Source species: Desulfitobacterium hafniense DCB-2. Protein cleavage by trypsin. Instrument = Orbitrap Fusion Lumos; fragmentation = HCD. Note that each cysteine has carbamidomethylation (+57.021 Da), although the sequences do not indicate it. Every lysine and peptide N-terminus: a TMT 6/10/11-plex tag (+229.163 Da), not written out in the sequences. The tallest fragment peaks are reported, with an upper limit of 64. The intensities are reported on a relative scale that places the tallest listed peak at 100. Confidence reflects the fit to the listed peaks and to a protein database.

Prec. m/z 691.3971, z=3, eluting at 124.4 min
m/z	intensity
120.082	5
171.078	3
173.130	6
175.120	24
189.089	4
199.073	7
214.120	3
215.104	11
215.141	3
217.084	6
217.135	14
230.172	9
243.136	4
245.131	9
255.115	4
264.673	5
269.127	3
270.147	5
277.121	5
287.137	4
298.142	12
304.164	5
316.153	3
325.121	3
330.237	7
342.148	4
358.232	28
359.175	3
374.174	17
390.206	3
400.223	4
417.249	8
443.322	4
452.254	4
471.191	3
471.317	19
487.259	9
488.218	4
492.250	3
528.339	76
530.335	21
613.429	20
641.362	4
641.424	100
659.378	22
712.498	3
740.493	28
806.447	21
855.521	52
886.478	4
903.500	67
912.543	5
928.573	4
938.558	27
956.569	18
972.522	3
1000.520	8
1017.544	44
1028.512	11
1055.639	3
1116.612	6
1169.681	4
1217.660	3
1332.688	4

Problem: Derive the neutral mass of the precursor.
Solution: Applying (m/z − 1.00728) × 3 yields 2071.169 Da.

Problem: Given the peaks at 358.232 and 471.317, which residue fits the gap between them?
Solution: It works out to 113.085, which fits leucine or isoleucine (L/I) (residue mass 113.084).

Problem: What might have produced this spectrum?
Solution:
- QLGIVDTVNPFELLER (99%)

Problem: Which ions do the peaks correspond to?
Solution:
120.082,imm(F)
175.120,y1+
189.089,internal DT-CO
199.073,internal DT-H2O
214.120,internal VN
215.104,internal VD
215.141,internal EL-CO
217.084,internal DT
217.135,internal PF-CO
230.172,intact tag
243.136,internal EL
245.131,internal PF
277.121,internal FE
287.137,y2-NH3+
298.142,internal VDT-H2O
304.164,y2+
316.153,internal VDT
330.237,a1+
358.232,b1+
359.175,internal NPF
374.174,internal PFE
390.206,internal FEL
400.223,y3-NH3+
417.249,y3+
443.322,a2+
452.254,y7++
471.317,b2+
487.259,internal PFEL
488.218,internal NPFE
528.339,b3+
530.335,y4+
613.429,a4+
641.362,y5-H2O+
641.424,b4+
659.378,y5+
712.498,a5+
740.493,b5+
806.447,y6+
855.521,b6+
886.478,y7-NH3+
903.500,y7+
928.573,a7+
938.558,b7-H2O+
956.569,b7+
1000.520,y8-NH3+
1017.544,y8+
1055.639,b8+
1116.612,y9+
1169.681,b9+
1217.660,y10+
1332.688,y11+